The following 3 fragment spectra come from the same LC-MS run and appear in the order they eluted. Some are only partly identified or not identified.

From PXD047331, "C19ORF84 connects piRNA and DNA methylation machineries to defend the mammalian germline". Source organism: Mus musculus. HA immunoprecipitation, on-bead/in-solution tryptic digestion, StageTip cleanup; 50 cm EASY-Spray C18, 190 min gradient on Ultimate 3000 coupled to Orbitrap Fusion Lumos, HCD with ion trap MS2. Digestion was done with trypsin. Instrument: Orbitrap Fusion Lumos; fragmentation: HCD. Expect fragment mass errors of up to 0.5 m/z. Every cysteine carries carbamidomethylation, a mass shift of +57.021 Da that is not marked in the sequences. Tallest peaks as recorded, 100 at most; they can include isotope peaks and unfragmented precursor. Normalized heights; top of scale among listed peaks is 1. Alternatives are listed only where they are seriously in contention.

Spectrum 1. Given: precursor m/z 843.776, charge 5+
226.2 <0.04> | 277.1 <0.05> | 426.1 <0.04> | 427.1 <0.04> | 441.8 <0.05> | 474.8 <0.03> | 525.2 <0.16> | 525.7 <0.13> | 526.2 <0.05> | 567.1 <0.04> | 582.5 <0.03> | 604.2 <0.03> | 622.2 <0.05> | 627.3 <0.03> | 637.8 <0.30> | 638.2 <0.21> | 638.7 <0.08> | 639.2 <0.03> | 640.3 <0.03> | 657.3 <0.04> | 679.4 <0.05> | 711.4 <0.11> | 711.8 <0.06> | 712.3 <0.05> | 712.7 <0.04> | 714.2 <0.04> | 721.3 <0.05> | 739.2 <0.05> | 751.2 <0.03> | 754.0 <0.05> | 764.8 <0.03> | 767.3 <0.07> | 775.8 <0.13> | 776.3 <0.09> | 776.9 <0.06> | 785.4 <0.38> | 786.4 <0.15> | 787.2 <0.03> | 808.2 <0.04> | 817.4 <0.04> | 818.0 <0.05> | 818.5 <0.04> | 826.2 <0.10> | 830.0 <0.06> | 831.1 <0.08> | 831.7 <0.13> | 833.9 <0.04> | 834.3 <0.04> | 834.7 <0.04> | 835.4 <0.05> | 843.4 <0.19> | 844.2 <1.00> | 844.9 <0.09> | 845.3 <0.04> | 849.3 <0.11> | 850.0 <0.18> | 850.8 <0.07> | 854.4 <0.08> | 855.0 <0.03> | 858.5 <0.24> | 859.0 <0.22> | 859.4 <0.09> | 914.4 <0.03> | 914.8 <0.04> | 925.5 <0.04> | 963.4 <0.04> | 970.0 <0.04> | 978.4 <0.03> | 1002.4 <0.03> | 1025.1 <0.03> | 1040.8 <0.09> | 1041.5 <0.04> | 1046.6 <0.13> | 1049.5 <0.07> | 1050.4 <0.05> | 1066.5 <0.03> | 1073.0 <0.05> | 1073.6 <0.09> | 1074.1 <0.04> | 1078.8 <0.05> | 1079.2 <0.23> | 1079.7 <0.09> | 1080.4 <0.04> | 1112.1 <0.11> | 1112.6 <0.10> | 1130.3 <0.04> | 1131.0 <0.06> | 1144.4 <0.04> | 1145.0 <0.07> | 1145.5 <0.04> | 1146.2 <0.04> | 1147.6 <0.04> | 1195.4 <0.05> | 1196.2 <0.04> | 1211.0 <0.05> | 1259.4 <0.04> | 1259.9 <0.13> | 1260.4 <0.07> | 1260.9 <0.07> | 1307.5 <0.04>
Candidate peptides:
* GSGEKPASAPVDDTESLHS[Phospho]QGEEEFEM[Oxidation]PQPPHGHVLHR - 0.50
* GSGEKPASAPVDDTES[Phospho]LHSQGEEEFEM[Oxidation]PQPPHGHVLHR - 0.20
* GSGEKPASAPVDDT[Phospho]ESLHSQGEEEFEM[Oxidation]PQPPHGHVLHR - 0.05
Same sequence; the site is what is uncertain.
Peak annotations (top candidate): 1049.5 = y9, 637.8 = y11++, 775.8 = y13++, 859.0 = y21+++, 627.3 = b7, 714.2 = b8, 785.4 = b9, 441.8 = b10++, 1259.9 = b24++, 711.4 = y12++ or b21+++, 786.4 = b9 M+1, 1050.4 = y9 M+1

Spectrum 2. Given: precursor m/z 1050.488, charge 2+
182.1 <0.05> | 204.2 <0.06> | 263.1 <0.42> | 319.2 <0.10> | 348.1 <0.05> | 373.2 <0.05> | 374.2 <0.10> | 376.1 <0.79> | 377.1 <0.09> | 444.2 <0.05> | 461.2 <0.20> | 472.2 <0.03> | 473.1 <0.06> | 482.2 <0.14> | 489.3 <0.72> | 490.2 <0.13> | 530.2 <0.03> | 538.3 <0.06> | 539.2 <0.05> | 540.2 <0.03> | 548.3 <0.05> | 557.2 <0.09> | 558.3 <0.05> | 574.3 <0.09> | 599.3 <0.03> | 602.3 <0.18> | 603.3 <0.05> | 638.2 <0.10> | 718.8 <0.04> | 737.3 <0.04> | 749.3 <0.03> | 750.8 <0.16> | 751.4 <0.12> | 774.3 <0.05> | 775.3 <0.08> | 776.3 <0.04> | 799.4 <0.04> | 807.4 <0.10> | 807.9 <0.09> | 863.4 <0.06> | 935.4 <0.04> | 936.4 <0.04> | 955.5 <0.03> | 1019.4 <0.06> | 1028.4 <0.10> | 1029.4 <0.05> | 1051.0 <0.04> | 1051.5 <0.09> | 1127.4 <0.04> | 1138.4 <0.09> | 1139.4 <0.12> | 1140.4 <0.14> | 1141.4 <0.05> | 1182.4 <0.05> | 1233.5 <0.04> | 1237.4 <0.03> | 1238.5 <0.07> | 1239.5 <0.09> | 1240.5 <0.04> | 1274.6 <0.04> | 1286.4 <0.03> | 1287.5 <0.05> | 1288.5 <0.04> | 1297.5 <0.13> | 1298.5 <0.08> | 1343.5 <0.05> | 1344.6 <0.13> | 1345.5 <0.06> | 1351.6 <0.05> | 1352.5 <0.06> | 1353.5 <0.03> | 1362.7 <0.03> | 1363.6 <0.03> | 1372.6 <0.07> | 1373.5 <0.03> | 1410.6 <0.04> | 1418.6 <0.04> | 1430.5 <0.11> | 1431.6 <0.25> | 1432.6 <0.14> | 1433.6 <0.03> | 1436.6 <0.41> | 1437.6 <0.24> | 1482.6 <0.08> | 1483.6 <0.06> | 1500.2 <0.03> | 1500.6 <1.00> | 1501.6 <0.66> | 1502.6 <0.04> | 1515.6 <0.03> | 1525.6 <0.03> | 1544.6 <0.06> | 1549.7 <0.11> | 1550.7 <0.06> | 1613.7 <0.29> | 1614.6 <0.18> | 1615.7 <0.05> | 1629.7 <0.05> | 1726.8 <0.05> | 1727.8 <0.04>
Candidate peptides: no peptide assigned

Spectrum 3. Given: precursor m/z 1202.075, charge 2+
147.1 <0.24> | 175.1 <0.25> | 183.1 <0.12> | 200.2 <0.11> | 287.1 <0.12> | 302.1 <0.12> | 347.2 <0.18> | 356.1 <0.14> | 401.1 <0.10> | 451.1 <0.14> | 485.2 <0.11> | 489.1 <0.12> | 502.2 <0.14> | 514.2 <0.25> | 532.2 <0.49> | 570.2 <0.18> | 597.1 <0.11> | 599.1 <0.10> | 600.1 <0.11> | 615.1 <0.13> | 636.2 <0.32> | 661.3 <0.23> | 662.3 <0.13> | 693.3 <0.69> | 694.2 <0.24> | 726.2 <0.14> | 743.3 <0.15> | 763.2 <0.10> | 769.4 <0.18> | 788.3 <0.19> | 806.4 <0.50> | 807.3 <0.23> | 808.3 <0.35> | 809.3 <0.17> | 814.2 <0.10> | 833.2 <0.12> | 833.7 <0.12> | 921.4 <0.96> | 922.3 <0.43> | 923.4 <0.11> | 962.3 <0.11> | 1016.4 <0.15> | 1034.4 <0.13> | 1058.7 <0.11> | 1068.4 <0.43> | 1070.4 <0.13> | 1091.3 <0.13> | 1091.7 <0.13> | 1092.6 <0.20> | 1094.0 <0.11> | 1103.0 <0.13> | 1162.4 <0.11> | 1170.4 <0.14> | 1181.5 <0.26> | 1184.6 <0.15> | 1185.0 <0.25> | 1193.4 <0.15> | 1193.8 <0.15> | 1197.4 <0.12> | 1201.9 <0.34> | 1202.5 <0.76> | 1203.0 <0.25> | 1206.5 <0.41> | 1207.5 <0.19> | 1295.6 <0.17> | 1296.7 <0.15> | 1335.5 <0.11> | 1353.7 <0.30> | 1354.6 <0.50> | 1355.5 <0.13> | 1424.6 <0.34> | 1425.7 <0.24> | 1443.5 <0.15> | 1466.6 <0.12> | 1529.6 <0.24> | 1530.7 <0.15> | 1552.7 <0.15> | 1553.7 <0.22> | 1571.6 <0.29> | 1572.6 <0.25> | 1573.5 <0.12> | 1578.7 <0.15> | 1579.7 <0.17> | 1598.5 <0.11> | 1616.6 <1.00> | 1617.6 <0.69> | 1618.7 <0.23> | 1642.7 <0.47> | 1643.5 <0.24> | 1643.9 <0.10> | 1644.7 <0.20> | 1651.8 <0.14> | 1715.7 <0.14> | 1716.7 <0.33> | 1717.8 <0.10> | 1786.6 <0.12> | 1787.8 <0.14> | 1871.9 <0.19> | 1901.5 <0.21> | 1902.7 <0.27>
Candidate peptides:
* SVDETTQAM[Oxidation]AFDGIIFQ[Deamidated]GQSLK - 0.90
* SVDETTQAM[Oxidation]AFDGIIFQGQ[Deamidated]SLK - 0.05
Same sequence; the site is what is uncertain.
Elemental formula: C104H163N25O38S
From protein: Splicing factor U2AF 65 kDa subunit (U2af2, P26369)
Stretches of unproven order: S1-D3, E4-T5, T6-Q7, D12-G13, Q17-Q19, S20-L21
Peak annotations (top candidate): 147.1 = y1, 347.2 = y3, 661.3 = y6, 808.3 = y7, 921.4 = y8, 1034.4 = y9, 1206.5 = y11, 1353.7 = y12, 1424.6 = y13, 1571.6 = y14, 1642.7 = y15, 1871.9 = y17, 302.1 = b3, 1197.4 = b11, 1016.4 = y9-H2O, 1335.5 = y12-H2O, 1553.7 = y14-H2O, 615.1 = b6-H2O, 743.3 = b7-H2O, 814.2 = b8-H2O, 962.3 = b9-NH3, 1578.7 = b15-NH3, 514.2 = y5-H2O or b5-H2O, 532.2 = y5 or b5, 809.3 = y7 M+1, 922.3 = y8 M+1, 1207.5 = y11 M+1, 1425.7 = y13 M+1, 1572.6 = y14 M+1, 1579.7 = b15-NH3 M+1, 1643.5 = y15 M+1